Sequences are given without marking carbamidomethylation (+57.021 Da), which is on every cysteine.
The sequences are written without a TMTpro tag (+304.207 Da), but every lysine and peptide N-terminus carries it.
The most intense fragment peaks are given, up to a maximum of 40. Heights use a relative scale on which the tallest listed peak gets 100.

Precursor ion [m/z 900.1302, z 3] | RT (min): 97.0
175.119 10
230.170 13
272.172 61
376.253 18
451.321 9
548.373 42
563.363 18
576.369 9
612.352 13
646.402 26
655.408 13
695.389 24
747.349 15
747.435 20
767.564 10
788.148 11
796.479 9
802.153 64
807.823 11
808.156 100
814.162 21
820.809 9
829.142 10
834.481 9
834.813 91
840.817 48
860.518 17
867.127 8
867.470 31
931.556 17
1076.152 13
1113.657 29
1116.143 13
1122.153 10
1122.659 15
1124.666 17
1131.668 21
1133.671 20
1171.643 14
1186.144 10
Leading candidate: ASIGNIALS[+79.9663]PS[+79.9663]PVRKS[+79.9663]PR (near certain, 98%)
Theoretical neutral mass: 2697.3667 Da; Mass error: +0.8 ppm; Share of listed intensity explained: 33%; Backbone bonds with an ion: 8 of 17; From protein: SH3-containing GRB2-like protein 3-interacting protein 1 (Sgip1, Q8VD37); Species: Mus musculus; Precursor neutral mass: 2697.369 Da
Assignments:
| m/z | ion |
|---|---|
| 175.12 | y1 |
| 272.17 | y2 |
| 612.35 | y7++ |
| 376.25 | b1 |
| 576.37 | b3 |
| 747.44 | b5 |
| 860.52 | b6 |
| 931.56 | b7 |
| 563.36 | y7-H3PO4++ |
| 695.39 | y9-H3PO4++ |
| 1113.66 | b9-H3PO4 |
| 548.37 | a3 |
| 867.47 | parent-H3PO4+++ |

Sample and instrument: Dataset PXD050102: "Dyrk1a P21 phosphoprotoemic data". The sample analysed here came from Mus musculus. Digest: trypsin. Run on Orbitrap Fusion, fragmented with HCD.